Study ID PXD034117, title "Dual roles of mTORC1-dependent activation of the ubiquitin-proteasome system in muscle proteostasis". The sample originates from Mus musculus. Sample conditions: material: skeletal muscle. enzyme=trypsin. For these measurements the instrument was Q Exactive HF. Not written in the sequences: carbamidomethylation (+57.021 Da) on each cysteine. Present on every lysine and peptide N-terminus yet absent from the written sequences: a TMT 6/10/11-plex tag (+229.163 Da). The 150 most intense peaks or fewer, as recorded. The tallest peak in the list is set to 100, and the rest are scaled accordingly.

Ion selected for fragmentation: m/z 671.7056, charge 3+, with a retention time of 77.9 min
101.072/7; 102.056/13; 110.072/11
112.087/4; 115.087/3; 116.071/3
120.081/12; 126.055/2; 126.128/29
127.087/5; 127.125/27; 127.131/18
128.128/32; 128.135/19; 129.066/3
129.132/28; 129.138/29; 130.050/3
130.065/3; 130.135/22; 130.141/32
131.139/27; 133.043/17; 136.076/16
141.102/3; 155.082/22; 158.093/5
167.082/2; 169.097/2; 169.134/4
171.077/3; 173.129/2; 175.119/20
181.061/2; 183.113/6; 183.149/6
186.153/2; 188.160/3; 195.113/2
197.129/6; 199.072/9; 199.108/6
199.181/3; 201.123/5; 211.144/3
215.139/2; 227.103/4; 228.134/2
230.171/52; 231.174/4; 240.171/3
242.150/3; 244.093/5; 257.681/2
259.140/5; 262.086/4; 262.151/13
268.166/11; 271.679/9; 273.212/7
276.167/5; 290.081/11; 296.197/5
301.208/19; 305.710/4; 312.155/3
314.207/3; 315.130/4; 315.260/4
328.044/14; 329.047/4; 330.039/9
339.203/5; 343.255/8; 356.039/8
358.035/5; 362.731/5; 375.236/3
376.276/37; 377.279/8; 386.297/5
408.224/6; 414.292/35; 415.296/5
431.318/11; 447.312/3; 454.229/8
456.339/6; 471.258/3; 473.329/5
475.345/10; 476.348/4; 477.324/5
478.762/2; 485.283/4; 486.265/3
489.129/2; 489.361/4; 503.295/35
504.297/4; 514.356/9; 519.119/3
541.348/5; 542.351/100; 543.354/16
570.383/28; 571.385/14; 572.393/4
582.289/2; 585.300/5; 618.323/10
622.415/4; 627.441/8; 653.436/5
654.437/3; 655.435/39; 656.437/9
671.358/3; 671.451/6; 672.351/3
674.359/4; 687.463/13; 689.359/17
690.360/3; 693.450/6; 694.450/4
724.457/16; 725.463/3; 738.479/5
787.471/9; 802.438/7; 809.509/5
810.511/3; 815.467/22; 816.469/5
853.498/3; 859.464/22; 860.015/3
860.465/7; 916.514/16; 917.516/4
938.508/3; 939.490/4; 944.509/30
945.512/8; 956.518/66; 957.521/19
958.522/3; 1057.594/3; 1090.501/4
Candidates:
- ALQICELPGLADQVTR, probability 0.99
Theoretical neutral mass: 2012.0928 Da
Precursor error: +1.1 ppm
Explained intensity: 70%
Cleavages seen: 15 of 15
Protein match: Mitochondrial antiviral-signaling protein (Mavs, Q8VCF0)
Species: Mus musculus
Neutral mass: 2012.095 Da
Assignments: 542.351: b3, 956.518: y9, 230.171: tag ion, 655.435: b4, 414.292: b2, 503.295: y4, 128.128: reporter ion, 130.141: reporter ion, 944.509: b6, 129.138: reporter ion, 126.128: reporter ion, 129.132: reporter ion, 127.125: reporter ion, 131.139: reporter ion, 155.082: PG internal, 815.467: b5, 130.135: reporter ion, 859.464: y8, 175.119: y1, 957.521: y9 13C, 301.208: b1, 128.135: reporter ion, 127.131: reporter ion, 133.043: Imm-C(cam), 689.359: y6, 543.354: b3 13C, 916.514: a6, 102.056: Imm-E, 290.081: CE internal, 268.166: LPG internal, 618.323: y5, 656.437: b4 13C, 514.356: a3, 787.471: a5, 627.441: a4, 454.229: PGLAD internal, 945.512: b6 13C, 101.072: Imm-Q, 802.438: y7, 273.212: a1, 860.465: y8 13C, 183.149: LP-CO internal, 183.113: VT-H2O internal, 127.087: PG-CO internal, 276.167: y2, 201.123: VT internal, 158.093: y1-NH3, 816.469: b5 13C, 259.140: y2-NH3, 339.203: PGLA internal, 386.297: a2, 244.093: DQ internal, 415.296: b2 13C, 939.490: y9-NH3, 231.174: tag ion 13C, 315.130: ADQ internal, 504.297: y4 13C, 485.283: y4-H2O, 112.087: Imm-R-NH3, 262.086: CE-CO internal, 917.516: a6 13C, 486.265: y4-NH3, 211.144: LP internal, 690.360: y6 13C, 375.236: y3, 242.150: LQ internal, 938.508: y9-H2O, 1057.594: b7, 958.522: y9 13C2, 478.762: y9 2+, 582.289: PGLADQ internal, 228.134: QV internal, 173.129: VT-CO internal